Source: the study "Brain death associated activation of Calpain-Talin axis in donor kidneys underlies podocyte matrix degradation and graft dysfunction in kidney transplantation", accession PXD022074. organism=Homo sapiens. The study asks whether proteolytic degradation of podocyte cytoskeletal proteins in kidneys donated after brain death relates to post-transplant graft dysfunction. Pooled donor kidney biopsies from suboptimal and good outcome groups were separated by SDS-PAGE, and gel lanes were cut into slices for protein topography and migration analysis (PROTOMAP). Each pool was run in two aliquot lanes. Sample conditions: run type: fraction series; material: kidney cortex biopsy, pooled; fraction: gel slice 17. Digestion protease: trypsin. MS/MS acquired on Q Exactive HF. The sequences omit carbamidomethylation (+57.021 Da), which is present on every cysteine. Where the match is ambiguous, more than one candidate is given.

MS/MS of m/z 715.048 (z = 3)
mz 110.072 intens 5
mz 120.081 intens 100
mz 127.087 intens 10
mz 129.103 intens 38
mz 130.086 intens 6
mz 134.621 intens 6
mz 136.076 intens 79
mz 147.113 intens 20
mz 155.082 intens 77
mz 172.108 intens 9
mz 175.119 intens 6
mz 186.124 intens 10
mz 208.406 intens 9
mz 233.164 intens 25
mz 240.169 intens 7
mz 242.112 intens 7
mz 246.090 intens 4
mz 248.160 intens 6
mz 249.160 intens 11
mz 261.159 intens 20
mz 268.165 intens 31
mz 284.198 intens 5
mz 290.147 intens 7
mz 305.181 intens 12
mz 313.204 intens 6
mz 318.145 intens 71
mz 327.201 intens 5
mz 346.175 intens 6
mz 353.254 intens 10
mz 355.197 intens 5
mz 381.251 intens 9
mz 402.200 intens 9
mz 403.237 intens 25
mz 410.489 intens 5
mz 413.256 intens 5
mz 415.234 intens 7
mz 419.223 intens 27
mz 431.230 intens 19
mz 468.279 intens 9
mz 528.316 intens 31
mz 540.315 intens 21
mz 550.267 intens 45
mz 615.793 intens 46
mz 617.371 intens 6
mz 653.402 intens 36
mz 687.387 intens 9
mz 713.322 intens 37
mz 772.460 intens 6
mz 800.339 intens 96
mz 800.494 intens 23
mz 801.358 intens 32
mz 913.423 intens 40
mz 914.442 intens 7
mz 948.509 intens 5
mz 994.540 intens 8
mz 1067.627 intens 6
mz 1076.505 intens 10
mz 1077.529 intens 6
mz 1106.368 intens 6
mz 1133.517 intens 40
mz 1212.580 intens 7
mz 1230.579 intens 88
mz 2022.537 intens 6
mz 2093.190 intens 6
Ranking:
#1 GKSPGIIFIPGYLSYMNGTK (near certain)
Modifications: none
Share of listed intensity explained: 72%
Bonds covered: 12 of 19
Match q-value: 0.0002
Source protein: Palmitoyl-protein thioesterase ABHD10, mitochondrial (ABHD10, Q9NUJ1)
Observed mass: 2142.122 Da
Residues whose order the peaks leave open: G1-K2, S3-I6, F8-I9, Y12-S14
Explained peaks:
imm F 120.081
PG-CO internal 127.087
y1-H2O 129.103
y1-NH3 130.086
imm Y 136.076
y1 147.113
PG internal 155.082
b2 186.124
IF-CO internal 233.164
SPG internal 242.112
MN internal 246.090
y2 248.160
IF internal 261.159
PGI internal 268.165
GII internal 284.198
y3 305.181
PGY internal 318.145
b7^2 327.201
SPGI internal 355.197
PGII internal 381.251
y4-NH3 402.200
FIPG internal 415.234
y4 419.223
IPGY internal 431.230
PGIIF internal 528.316
b6 540.315
y5 550.267
y11^2 615.793
b7 653.402
y6 713.322
b11 1067.627
y9 1076.505
y10 1133.517
y11-H2O 1212.580
y11 1230.579